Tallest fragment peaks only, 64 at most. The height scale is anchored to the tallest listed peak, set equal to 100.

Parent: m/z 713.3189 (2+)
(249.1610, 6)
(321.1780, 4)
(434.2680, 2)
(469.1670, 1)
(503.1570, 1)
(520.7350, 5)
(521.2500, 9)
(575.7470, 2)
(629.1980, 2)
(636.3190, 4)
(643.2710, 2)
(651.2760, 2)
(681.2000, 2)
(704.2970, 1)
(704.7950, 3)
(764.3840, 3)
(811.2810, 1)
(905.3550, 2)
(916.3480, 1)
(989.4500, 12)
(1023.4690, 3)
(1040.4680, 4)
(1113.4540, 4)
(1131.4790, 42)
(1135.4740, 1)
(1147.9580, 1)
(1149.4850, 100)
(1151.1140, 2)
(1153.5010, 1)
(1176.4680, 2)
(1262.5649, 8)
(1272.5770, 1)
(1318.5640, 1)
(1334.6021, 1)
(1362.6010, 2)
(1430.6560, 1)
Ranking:
#1 YIC[+57.0215]E[-18.0106]NQDSISSK | 0.85
Precursor error: -0.7 ppm | Intensity explained: 78% | Bonds covered: 8 of 11 | From protein: Albumin (ALB, P02768) | Residues: 287-298 | Neutral mass: 1424.623 Da | Order not fixed by the main ion series: E4-N5, S10-K12
Peak annotations: 1149.4850 y10, 1131.4790 y10-H2O, 989.4500 y9, 1262.5649 y11, 249.1610 a2, 321.1780 y3, 636.3190 y6, 764.3840 y7, 704.7950 precursor-NH3^2, 905.3550 b7, 434.2680 y4, 469.1670 internal E[-18.0106]NQD

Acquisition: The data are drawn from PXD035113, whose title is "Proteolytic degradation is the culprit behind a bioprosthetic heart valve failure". Source species: Homo sapiens. The digestion used trypsin. The mass spectrometer was maXis.